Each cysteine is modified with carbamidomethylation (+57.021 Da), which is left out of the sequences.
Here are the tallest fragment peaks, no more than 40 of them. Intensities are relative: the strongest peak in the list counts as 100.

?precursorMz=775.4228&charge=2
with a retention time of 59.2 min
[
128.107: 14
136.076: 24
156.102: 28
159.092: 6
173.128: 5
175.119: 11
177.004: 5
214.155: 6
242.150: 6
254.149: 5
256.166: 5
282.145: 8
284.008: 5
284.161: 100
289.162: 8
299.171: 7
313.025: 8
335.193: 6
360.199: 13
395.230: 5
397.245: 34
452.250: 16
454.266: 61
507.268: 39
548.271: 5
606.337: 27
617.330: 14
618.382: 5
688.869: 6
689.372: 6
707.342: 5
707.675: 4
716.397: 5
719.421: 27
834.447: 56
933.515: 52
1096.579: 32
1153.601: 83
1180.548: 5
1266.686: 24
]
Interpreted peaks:
m/z 175.119: y1 +R
m/z 289.162: y2 +N
m/z 360.199: y3 +A
m/z 507.268: y4 +F
m/z 606.337: y5 +V
m/z 719.421: y6 +I
m/z 834.447: y7 +D
m/z 933.515: y8 +V
m/z 1096.579: y9 +Y
m/z 1153.601: y10 +G
m/z 1266.686: y11 +L
m/z 156.102: b1 +[+42.0106]-L
m/z 284.161: b2 +Q
m/z 397.245: b3 +L
m/z 454.266: b4 +G
m/z 617.330: b5 +Y
m/z 716.397: b6 +V
m/z 688.869: y12-H2O^2
m/z 128.107: a1
m/z 256.166: a2
m/z 214.155: int(QL-CO)
m/z 242.150: int(QL)
m/z 299.171: int(QLG)
m/z 136.076: imm Y
m/z 689.372: y12-H2O^2 iso1
Top hit: [+42.0106]-LQLGYVDIVFANR
Posterior probability: 0.99
PTMs: acetylation on the N-terminus
Chemical formula: C72H112N18O20
Calculated monoisotopic mass: 1548.8300 Da
Explained intensity: 88%
Protein match: Voltage-gated potassium channel subunit beta-3 (KCNAB3, O43448)
Protein's organism: Homo sapiens
Observed mass: 1548.831 Da

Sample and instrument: The sample derives from Homo sapiens. Digestion of the proteins employed trypsin. Peptides were fragmented with HCD.